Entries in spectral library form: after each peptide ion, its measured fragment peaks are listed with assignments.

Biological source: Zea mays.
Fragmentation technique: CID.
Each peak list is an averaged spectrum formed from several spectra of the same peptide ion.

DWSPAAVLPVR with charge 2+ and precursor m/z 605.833
274.1158 12 a2
284.0950 5 b2-H2O
302.1070 13 b2
311.2011 4
369.2222 5
371.2369 10 y3
389.1403 10 b3
411.7562 14 y8^2+
446.2633 5 y9-H2O^2+
455.2732 7 y9^2+
484.3195 24 y4
583.3841 28 y5
595.3829 6
596.8194 6 parent-H2O^2+
628.2662 6 b6
654.4183 38 y6
694.4481 4
725.4548 33 y7
781.4804 10
796.3969 9
822.5063 100 y8
909.5393 46 y9
Reliability: 99%

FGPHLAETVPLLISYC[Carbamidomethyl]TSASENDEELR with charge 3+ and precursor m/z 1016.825
542.2768 33
581.8098 22 b11^2+
638.3488 63 b12^2+
661.3044 16 y5
694.8907 67 b13^2+
705.7838 24 y12^2+
729.4001 33 b14-H2O^2+
729.9032 34 b14-H2O^2+ isotope
738.4053 34 b14^2+
738.9062 35 b14^2+ isotope
775.3477 44 y6
810.9306 31 b15-H2O^2+
811.4338 44 b15-H2O^2+ isotope
830.8296 22 y14^2+
887.3691 18 y15^2+
899.9505 23 b16^2+
901.1513 41
904.3900 46 y7
905.4733 16
950.4747 25 b17^2+
952.4773 53 b9
984.9834 18 b18-H2O^2+
991.4186 100 y8
993.9905 21 b18^2+
1010.8042 26 parent-H2O^3+
1020.5027 39 b19-H2O^2+
1029.5094 28 b19^2+
1030.0085 41 b19^2+ isotope
1048.9778 20 y18^2+
1062.4543 43 y9
1073.0242 18 b20^2+
1083.5500 30
1137.5461 16 b21^2+
1149.4852 44 y10
1250.5372 29 y11
1410.5621 18 y12
1411.5635 19 y12 isotope
Reliability: 99%

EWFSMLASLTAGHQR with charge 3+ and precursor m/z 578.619
217.0965 26
234.1306 13
261.1343 14
270.1199 26
284.1975 18
288.1282 31 a2
300.1853 9
303.1749 12 y2
332.1522 12
333.1679 9
340.1906 10
349.1738 10
362.2326 11
366.1375 10 FSM internal
389.1721 9
405.2167 9
408.1889 20
423.2285 11
428.2481 9
436.2118 9
436.2447 20
461.7457 16 y9-H2O^2+
478.2721 12
494.2644 11
497.2473 52 y4
504.2155 11
514.1957 30
514.2016 41
518.7836 14
523.2720 20
525.2141 11
527.7865 20
533.2131 11
539.2887 9
540.3223 10
544.3112 19
568.2933 59 y5
569.2414 9
569.2872 15 y5 isotope
570.2821 11
584.2867 9 y11-NH3^2+
584.3249 9
585.2978 12
592.8065 10 y11^2+
593.3252 11
598.2890 10
609.3270 15
609.7309 9
609.7971 13
611.3210 11
612.3100 13
612.8241 10
613.3221 32
614.3404 18
615.9721 11
621.3245 12
627.3203 10 y12-H2O^2+
636.3215 50 y12^2+
636.8078 12
637.3152 32
651.3072 14
658.3138 9
662.3213 14
667.4490 9
669.3305 63 y6
671.3430 10
674.3540 16
684.3724 27
684.3787 20
685.3686 31
705.3564 10
709.8557 23 y13^2+
710.3724 11
732.3592 11
734.4053 19
735.4026 23
736.3965 20
760.4129 11
765.3980 9 y7-NH3
771.3674 9
782.4118 62 y7
791.3481 21
792.4079 12
794.3412 15 b6
815.4148 11
833.4871 14
834.4413 11
868.9108 10
869.4470 100 y8
891.4332 9
897.4528 22
904.4342 47
915.5273 11
923.4710 12 y9-NH3
940.4810 83 y9
948.4828 10
949.5004 9
950.4895 11
1053.5631 22 y10
1054.5950 10
Reliability: 99%

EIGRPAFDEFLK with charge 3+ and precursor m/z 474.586
260.1926 11 y2
354.2191 11
382.2129 7 GRPA internal
407.2575 16 y3
410.2438 9
431.1860 12 PAFD internal
438.2392 100 b4-H2O
518.2912 9 y4-H2O
529.2824 6
536.3000 25 y4
539.2048 5 FDEF internal
560.2283 7 PAFDE internal
578.3313 49
590.3019 43 y10^2+
606.3272 64 b6-H2O
644.3067 45
646.8408 15 y11^2+
651.3258 53 y5
707.2954 8 PAFDEF internal
725.3977 12
745.3497 10
753.3941 10 b7-H2O
757.3962 9
773.3468 53
798.3934 27 y6
868.4188 14 b8-H2O
869.4272 18 y7
886.4299 18 b8
892.4180 21
920.4133 37
966.4796 12 y8
1005.5000 20
1015.4798 6 b9
1034.4973 10
Reliability: 99%

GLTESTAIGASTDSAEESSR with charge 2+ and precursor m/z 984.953
293.0727 20
299.1566 22
425.1957 14
458.1775 13
460.1992 11 y4-H2O
472.4467 8
478.2218 13 y4
488.2201 10 b5
508.2317 10
532.2643 8
544.2440 18
553.2425 14
554.2566 19
562.7424 9
571.2620 28 b6-H2O
572.2725 25
588.3494 10
589.3026 14
607.2577 14 y5
616.3030 13
621.2320 12
624.2890 16
625.2731 10
625.3007 9
634.3199 12
642.6476 8
643.3157 13
651.2591 18
660.3161 24 b7
660.8441 16
661.3112 23
699.3295 11
700.3437 13
710.3620 9
717.3888 11
727.3874 10
731.3805 14
737.3739 8
748.3085 8 y7-NH3
751.3066 14
755.3840 74 b8-H2O
756.3703 14
763.3329 12
771.4092 10
773.3871 80 b8
774.4037 19 b8 isotope
784.4075 14
795.2926 10
796.3519 12
816.3050 12
819.3730 13
822.2885 10
830.4155 25 b9
831.4370 33
847.3175 11
851.8931 22
855.2763 11
874.3704 22
880.3540 10 y8
884.4326 21
888.2075 16
900.8769 10
901.4475 31 b10
901.8811 13
902.4782 11
903.4690 10
903.5117 16
904.3702 11
952.4711 9
954.2638 11
961.0158 10
967.4399 35
976.4349 45 parent-NH3^2+
978.3842 17
979.3105 9
981.4198 9 y9
982.4233 12
986.5716 9
987.5147 43
989.4875 9
1003.3519 14
1015.4719 9
1026.5251 24
1036.4379 13
1049.4198 19
1068.4249 47 y10
1069.4517 9
1070.4373 8
1139.4637 37 y11
1141.4838 10
1141.6277 10
1196.4802 100 y12
1200.5087 12
1201.3726 12
1309.5721 23 y13
1310.1307 10
1311.5724 11
1316.5284 13
1362.6112 11 b15
1380.6064 20 y14
Reliability: 99%